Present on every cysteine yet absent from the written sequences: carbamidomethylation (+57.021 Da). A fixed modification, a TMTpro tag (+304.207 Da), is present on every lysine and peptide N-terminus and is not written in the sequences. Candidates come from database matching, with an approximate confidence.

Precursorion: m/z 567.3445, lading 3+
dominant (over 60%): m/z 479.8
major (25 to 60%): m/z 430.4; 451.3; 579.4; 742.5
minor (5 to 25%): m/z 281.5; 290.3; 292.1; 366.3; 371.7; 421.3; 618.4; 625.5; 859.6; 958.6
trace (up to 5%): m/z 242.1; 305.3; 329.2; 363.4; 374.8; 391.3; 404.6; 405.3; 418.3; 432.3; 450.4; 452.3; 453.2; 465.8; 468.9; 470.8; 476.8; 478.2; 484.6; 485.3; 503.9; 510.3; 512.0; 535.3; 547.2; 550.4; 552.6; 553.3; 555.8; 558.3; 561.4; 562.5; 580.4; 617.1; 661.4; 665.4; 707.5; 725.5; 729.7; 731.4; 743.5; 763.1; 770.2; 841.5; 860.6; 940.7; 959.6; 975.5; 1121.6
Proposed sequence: LAELQVYQK
Chance of being right: 0.99
PTMs: only the fixed ones
Formula: C66[13C]14H132N14[15N]4O21
Error: -2.9 ppm
Bonds covered: 7 of 8
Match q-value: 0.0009
From protein: Zinc finger FYVE domain-containing protein 26 (ZFYVE26, Q68DK2)
Protein positions: 1515-1523
Measured neutral mass: 1699.012 Da
Order not fixed by the main ion series: A2-E3
Peak labels: 290.3 [y2^2]; 366.3 [b4^2]; 371.7 [y3^2]; 418.3 [b1]; 421.3 [y4^2 or b5-H2O^2]; 430.4 [b5^2]; 451.3 [y1]; 452.3 [y1 iso1]; 470.8 [b6-H2O^2]; 479.8 [b6^2]; 485.3 [y5^2]; 579.4 [y2]; 580.4 [y2 iso1]; 618.4 [b3]; 625.5 [b8^2]; 725.5 [y3-NH3]; 731.4 [b4]; 742.5 [y3]; 743.5 [y3 iso1]; 859.6 [b5]; 860.6 [b5 iso1]; 958.6 [b6]; 959.6 [b6 iso1]; 1121.6 [b7]

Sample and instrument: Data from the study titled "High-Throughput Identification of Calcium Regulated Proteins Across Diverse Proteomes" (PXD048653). The biological material was derived from Homo sapiens. HEK293T lysate mixed with EGTA, CaCl2, MgCl2 or both, heated 42-62 °C, soluble fraction collected; reduced, alkylated, SP3 cleanup, LysC/trypsin digestion, TMTpro labelling, fractionation; Orbitrap Eclipse LC-MS/MS. The digesting enzyme was trypsin. Acquired on Orbitrap Eclipse with CID. Fragment tolerance: 0.5 m/z.